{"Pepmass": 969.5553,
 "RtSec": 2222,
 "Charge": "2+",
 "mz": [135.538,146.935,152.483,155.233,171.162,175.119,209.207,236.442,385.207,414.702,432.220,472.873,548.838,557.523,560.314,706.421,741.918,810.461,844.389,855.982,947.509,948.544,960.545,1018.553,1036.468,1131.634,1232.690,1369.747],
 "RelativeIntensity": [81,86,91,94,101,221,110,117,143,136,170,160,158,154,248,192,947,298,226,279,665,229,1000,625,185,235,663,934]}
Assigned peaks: 960.545 p-H2O++ | 741.918 y(12)++ | 1369.747 y(11) | 947.509 y(7) | 1232.690 y(10) | 1018.553 y(8) | 810.461 y(6) | 855.982 y(14)++ | 560.314 y(4) | 1131.634 y(9) | 175.119 y(1) | 706.421 b(6) | 432.220 y(3)
Proposed sequence: VKLDIHTLAHHLKQER (confident)
Modified residues: none
Chemical formula: C86H144N28O23
Calculated monoisotopic mass: 1937.0959 Da
Explained intensity: 76%
Cleavages seen: 11 of 15
Neutral mass: 1937.096 Da
Stretches of unproven order: V1-K2, L3-D4, H11-L12, Q14-E15

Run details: The sample analysed here came from Homo sapiens. Peptides were produced with trypsin as the protease. The fragmentation method was HCD.